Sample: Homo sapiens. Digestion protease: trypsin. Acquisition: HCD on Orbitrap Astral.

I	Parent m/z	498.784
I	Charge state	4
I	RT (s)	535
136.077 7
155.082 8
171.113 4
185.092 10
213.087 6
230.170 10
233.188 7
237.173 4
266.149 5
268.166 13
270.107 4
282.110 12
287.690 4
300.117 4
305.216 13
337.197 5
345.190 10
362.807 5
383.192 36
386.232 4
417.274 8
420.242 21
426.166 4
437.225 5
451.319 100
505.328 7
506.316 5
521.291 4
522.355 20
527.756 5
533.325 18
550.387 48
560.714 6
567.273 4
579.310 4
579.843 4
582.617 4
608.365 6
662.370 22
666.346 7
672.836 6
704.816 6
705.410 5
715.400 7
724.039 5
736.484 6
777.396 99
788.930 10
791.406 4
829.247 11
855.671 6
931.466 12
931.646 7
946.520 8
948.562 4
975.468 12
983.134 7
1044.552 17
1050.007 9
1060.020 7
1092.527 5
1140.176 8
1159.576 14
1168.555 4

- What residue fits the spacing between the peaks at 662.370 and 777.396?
  The interval measures 115.026 and matches aspartate (D), residue mass 115.027.

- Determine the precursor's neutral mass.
  The value is 1991.107 Da, the product of (m/z − 1.00728) and 4.

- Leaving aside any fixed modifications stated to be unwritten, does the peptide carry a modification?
  Yes, the peptide bears a TMTpro tag on the N-terminus and a TMTpro tag on K13.

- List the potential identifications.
  [TMTpro]-DLEDPGIDPSVVK[TMTpro] (0.99)

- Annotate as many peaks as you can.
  {"451.319": "y1", "777.396": "b4", "550.387": "y2", "383.192": "DPGI internal", "662.370": "b3", "420.242": "b1", "533.325": "b2", "1044.552": "b7", "1159.576": "b8", "305.216": "whole tag", "268.166": "PGI internal", "931.466": "b6", "282.110": "DPS-H2O internal", "185.092": "PS internal", "155.082": "PG internal", "417.274": "y5++", "505.328": "a2", "736.484": "y4", "608.365": "y9++", "213.087": "DP internal", "948.562": "y6", "300.117": "DPS internal", "171.113": "GI internal", "270.107": "DPG internal", "567.273": "PGIDPS internal"}

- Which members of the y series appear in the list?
  y1, y2, y4, y5, y6 and y9.

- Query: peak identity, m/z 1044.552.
  m/z 1044.552 represents b7, namely the first 7 residues (DLEDPGI), charge 1+.

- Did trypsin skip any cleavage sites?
  There are none.